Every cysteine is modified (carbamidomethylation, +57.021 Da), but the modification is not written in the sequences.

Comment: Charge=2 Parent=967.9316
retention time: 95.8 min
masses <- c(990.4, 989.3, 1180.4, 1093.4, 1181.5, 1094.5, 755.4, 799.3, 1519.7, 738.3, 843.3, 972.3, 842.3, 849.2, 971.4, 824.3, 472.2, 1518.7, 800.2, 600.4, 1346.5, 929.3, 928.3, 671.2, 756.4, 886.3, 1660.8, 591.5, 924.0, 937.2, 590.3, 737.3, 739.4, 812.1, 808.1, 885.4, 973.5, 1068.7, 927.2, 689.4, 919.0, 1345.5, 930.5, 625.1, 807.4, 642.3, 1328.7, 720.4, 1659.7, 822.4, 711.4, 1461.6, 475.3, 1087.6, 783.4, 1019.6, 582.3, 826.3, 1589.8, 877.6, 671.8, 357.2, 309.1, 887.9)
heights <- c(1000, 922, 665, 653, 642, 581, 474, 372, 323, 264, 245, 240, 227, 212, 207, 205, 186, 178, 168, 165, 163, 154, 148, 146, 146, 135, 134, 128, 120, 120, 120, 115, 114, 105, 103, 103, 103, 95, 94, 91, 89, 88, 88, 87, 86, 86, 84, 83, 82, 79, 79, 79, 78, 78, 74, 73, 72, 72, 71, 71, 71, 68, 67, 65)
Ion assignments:
| m/z | ion |
|---|---|
| 475.3 | y4 |
| 590.3 | y5 |
| 689.4 | y6 |
| 849.2 | y7 |
| 1093.4 | y9 |
| 1180.4 | y10 |
| 1518.7 | y13 |
| 642.3 | b6 |
| 755.4 | b7 |
| 842.3 | b8 |
| 989.3 | b9 |
| 1345.5 | b12 |
| 1659.7 | b15 |
| 671.2 | y6-H2O |
| 928.3 | y8-H2O |
| 929.3 | y8-NH3 |
| 625.1 | b6-NH3 |
| 737.3 | b7-H2O |
| 738.3 | b7-NH3 |
| 824.3 | b8-H2O |
| 971.4 | b9-H2O |
| 972.3 | b9-NH3 |
| 739.4 | b7-NH3 iso1 |
| 756.4 | b7 iso1 |
| 930.5 | y8-NH3 iso1 |
| 973.5 | b9-NH3 iso1 |
Match: QSSNPQLSFPCVDQAQE - 99%
PTMs: only the fixed ones | Formula: C80H123N23O31S | Matched intensity: 48% | From protein: Serine O-succinyltransferase (cys2, Q10341) | Position in protein: 20-36 | Precursor neutral mass: 1933.849 Da | Cleavage: one end was not made by the enzyme | Order not fixed by the main ion series: Q1-N4, P5-Q6, Q14-A15, Q16-E17

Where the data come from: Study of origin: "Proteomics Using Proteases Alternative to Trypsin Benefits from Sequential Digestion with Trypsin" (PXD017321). Organism of origin: Schizosaccharomyces pombe OY26. Cells lysed in RIPA with protease inhibitors, short in-gel run on 4-12% Bis-Tris gel, reduction/alkylation, in-gel digestion (AspN or GluC, 16 h), C18 StageTip desalting; nanoLC C18 110 min gradient, Orbitrap Elite, top-20 CID in ion trap. Conditions of this sample: strain: oy26; material: whole cell lysate; extract: in-gel digest with GluC. The sample was digested using Glu-C. Fragmentation was carried out by CID, with LTQ Orbitrap Elite as the instrument. Low-resolution MS/MS; allow 0.5 m/z on fragment masses.